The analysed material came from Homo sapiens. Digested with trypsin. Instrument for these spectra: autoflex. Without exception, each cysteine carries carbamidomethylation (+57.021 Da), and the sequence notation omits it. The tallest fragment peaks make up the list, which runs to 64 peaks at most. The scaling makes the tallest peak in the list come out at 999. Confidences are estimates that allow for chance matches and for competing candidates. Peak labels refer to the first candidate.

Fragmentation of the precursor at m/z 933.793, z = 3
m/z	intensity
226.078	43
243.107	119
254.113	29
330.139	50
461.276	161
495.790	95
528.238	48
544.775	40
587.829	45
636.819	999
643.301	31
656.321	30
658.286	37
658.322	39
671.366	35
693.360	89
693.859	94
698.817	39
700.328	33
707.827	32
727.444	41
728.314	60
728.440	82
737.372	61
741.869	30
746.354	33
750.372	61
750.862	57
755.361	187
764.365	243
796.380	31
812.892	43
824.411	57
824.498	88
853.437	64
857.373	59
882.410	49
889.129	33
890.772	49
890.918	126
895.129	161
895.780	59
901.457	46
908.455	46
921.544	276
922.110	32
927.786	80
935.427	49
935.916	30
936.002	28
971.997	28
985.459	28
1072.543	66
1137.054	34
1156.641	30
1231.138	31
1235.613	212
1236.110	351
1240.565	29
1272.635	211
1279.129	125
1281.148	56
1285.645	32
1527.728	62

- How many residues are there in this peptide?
  26 residues long.

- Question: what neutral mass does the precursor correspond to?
  2798.357 Da, where the mass equals 3 times (m/z − 1.00728).

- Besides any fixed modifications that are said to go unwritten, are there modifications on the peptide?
  Yes. On the peptide: phosphorylation on S18.

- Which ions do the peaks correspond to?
  m/z 727.444: y6+
m/z 824.498: y7+ +P
m/z 921.544: y8+ +P
m/z 461.276: y8++
m/z 544.775: y9++ +S(+79.97)
m/z 1272.635: y11+ +PS
m/z 636.819: y11++
m/z 693.360: y12++ +L
m/z 971.997: y18++
m/z 1235.613: y23++
m/z 1279.129: y24++ +S
m/z 243.107: b2+ +NQ
m/z 330.139: b3+ +S
m/z 528.238: b5+ +PT
m/z 728.314: b7+ +EA
m/z 857.373: b8+ +E
m/z 985.459: b9+ +K
m/z 1240.565: b12+ +PAS
m/z 707.827: b14++ +SS
m/z 1527.728: b15+ +L
m/z 764.365: b15++
m/z 812.892: b16++ +P
m/z 495.790: y9-H3PO4++
m/z 587.829: y11-H3PO4++
m/z 226.078: b2-NH3+
m/z 698.817: b14-H2O++
m/z 755.361: b15-H2O++
m/z 890.918: b18-H3PO4++
m/z 700.328: a7+
m/z 927.786: prec-H2O+++
m/z 656.321: int PTEAEK
m/z 693.859: y12++ iso1
m/z 1236.110: y23++ iso1

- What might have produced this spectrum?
  NQSPTEAEKPASSSLPSS(+79.97)PPPQLLTR [0.98]

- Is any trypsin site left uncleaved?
  No missed sites.

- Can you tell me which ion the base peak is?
  Peak m/z 636.819 -> y11++: the last 11 residues (PSSPPPQLLTR), charge 2+.

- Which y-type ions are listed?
  y6, y7, y8, y9, y11, y12, y18, y23 and y24.